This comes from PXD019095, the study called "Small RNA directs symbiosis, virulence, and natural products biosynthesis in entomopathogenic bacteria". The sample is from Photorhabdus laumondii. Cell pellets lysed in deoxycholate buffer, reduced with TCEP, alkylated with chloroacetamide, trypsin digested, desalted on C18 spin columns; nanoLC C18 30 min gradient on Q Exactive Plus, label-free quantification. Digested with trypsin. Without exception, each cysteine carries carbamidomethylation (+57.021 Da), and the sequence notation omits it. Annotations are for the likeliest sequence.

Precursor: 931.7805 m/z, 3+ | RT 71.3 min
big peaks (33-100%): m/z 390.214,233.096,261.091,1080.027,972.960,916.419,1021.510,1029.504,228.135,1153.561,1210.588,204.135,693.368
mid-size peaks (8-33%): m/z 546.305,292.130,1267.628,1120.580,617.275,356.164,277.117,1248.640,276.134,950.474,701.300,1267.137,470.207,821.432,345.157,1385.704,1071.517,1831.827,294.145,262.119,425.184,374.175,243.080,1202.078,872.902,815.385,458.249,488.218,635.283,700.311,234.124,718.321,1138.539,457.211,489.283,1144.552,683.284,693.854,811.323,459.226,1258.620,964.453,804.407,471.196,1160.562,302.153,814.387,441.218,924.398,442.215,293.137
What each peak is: 204.135 y2; 228.135 LN internal; 233.096 a2; 234.124 NF-CO internal; 243.080 b2-H2O; 261.091 b2; 262.119 NF internal; 276.134 QF internal; 356.164 b3-H2O; 374.175 b3; 390.214 y3; 470.207 b4-H2O; 471.196 b4-NH3; 488.218 b4; 489.283 y4; 546.305 y5; 617.275 b5-H2O; 635.283 b5; 693.368 y6; 718.321 b6-H2O; 804.407 y7-NH3; 815.385 y14²⁺; 821.432 y7; 872.902 y15²⁺; 916.419 y16²⁺; 950.474 y8; 964.453 y17-NH3²⁺; 972.960 y17²⁺; 1021.510 y9; 1029.504 y18²⁺; 1071.517 y19-NH3²⁺; 1080.027 y19²⁺; 1120.580 y10; 1153.561 y20²⁺; 1202.078 y21-NH3²⁺; 1210.588 y21²⁺; 1248.640 y11; 1258.620 y22-NH3²⁺; 1385.704 y12; 1831.827 y16
Possible peptides:
* EMLNFTLLSDEDHQVAEQFGVWGK	99%
Molecular formula: C125H185N31O40S; Calculated monoisotopic mass: 2792.3116 Da; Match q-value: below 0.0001; Protein match: thioredoxin-dependent peroxiredoxin (GPY51_01100, A0A6L9JEX2); Location: 85-108; Residues whose order the peaks leave open: E1-M2, E11-D12, G23-K24